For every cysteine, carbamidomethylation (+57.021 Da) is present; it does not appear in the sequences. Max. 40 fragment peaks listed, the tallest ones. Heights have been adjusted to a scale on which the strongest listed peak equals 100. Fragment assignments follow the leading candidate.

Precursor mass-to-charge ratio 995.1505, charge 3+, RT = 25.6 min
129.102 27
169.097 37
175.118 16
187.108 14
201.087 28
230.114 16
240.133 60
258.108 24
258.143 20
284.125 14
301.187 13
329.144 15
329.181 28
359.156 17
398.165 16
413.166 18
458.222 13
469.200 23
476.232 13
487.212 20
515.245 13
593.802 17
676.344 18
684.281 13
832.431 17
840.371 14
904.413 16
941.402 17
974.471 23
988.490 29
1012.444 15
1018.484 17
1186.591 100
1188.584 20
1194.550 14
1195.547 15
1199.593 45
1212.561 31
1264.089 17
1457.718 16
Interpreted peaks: 476.232 y4; 676.344 y6 +SL; 832.431 y8 +GV; 1186.591 y12; 593.802 y12^2; 1199.593 y24^2; 187.108 b2 +VS; 258.143 b3 +A; 329.181 b4 +A; 458.222 b5 +E; 515.245 b6 +G; 129.102 y1-H2O; 169.097 b2-H2O; 240.133 b3-H2O; 974.471 b21-H2O^2; 301.187 a4; 201.087 int AE; 230.114 int SAA; 258.108 int AEG; 284.125 int PGE; 329.144 int AAEG; 359.156 int SAAE; 413.166 int PGEE
Likeliest peptide: VSAAEGAPGEEAEAEKATVPAGEGVSLEEAK
Confidence: 0.90
Monoisotopic mass: 2982.4306 Da
Cleavages seen: 10 of 30
Protein: Amphiphysin (AMPH, P49418)
Species: Homo sapiens
Stretches of unproven order: V1-S2, P8-V19, P20-E23, G24-V25, S26-L27, E28-K31

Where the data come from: The biological source of the sample is Homo sapiens. Sample conditions: run type: fraction series; material: post-mortem brain tissue; clinical group: dementia; fraction: ERLIC fraction 13. Fragmentation method: HCD.